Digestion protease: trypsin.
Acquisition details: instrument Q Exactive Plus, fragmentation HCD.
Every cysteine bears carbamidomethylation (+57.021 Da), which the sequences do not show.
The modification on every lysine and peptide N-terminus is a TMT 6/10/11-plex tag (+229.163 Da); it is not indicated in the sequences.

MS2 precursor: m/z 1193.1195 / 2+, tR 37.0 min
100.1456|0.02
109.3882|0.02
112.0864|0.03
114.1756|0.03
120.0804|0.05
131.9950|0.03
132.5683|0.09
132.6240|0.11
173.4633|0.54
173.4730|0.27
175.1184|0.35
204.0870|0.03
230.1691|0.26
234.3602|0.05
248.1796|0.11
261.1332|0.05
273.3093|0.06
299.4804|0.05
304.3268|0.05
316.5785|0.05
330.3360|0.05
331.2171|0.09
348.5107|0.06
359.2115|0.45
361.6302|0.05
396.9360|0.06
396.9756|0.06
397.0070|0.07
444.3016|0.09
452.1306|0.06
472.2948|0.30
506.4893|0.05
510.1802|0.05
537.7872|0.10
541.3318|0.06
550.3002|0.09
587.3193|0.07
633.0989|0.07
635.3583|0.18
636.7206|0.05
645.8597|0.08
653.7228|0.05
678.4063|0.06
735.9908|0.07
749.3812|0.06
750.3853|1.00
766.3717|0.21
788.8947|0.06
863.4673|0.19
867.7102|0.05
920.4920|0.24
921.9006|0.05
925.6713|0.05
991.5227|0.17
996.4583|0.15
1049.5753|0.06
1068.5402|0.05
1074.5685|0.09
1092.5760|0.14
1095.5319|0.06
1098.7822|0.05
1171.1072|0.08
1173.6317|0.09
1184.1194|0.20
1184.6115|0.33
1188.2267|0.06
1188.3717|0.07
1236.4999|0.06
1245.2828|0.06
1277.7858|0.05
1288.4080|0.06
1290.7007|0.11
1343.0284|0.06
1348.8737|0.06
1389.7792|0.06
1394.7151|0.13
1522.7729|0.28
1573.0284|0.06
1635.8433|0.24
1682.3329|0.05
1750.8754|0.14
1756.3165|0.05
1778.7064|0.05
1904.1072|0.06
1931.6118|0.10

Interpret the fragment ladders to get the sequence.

Precursor at m/z 1193.1195 and 2+, hence neutral mass 2384.224 Da.

For the y series, read from the C-terminus and start from water plus a proton (19.018):
y1 175.1184: +156.1006 = R
y? 550.3002: +375.1818 = a gap of unknown composition
y? 766.3717: +216.0715 = maybe D + T, or E + S; order not shown
y? 996.4583: +230.0866 = maybe E + T; order not shown
y? 1095.5319: +99.0736 = V
y? 1394.7151: +299.1832 = maybe L/I + W; order not shown
y? 1522.7729: +128.0578 = maybe Q, or A + G; order not shown
y? 1635.8433: +113.0704 = L/I
y? 1750.8754: +115.0321 = D
Delta (MH+ - last y): 634.36 = a gap of unknown composition

b series, reading in from the N-terminus, initial value a proton (1.007):
b1 359.2115: +358.2042 = E with the terminal +229.16
b2 472.2948: +113.0833 = L/I
b3 635.3583: +163.0635 = Y
b4 750.3853: +115.0270 = D
b5 863.4673: +113.0820 = L/I
b6 920.4920: +57.0247 = G
b7 991.5227: +71.0307 = A
b8 1092.5760: +101.0533 = T
b10 1290.7007: +198.1247 = tentatively V + V
b11 1389.7792: +99.0785 = V

That gives ELYDLGAT[gap 198.1247]V[gap 230.0866][gap 216.0715][gap 375.1818]R; these steps do not settle the rest. Any L could be I.

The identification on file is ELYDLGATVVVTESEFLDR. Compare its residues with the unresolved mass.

198.1247 Da is VV, whose residues add up to 198.137.
230.0866 Da is TE, whose residues add up to 230.090.
216.0715 Da is SE, whose residues add up to 216.075.
375.1818 Da is FLD, whose residues add up to 375.179.
The whole peptide comes to 2384.231 Da, against 2384.224 measured.

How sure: 0.99
Labelled peaks: 112.0864 (imm(R-NH3)); 120.0804 (imm(F)); 175.1184 (y1); 230.1691 (intact tag); 331.2171 (a1); 359.2115 (b1); 444.3016 (a2); 472.2948 (b2); 550.3002 (y4); 635.3583 (b3); 750.3853 (b4); 766.3717 (y6); 863.4673 (b5); 920.4920 (b6); 991.5227 (b7); 996.4583 (y8); 1074.5685 (b8-H2O); 1092.5760 (b8); 1095.5319 (y9); 1173.6317 (b9-H2O); 1184.1194 (precursor-H2O 2+); 1184.6115 (precursor-NH3 2+); 1290.7007 (b10); 1389.7792 (b11); 1394.7151 (y12); 1522.7729 (y14); 1635.8433 (y15); 1750.8754 (y16)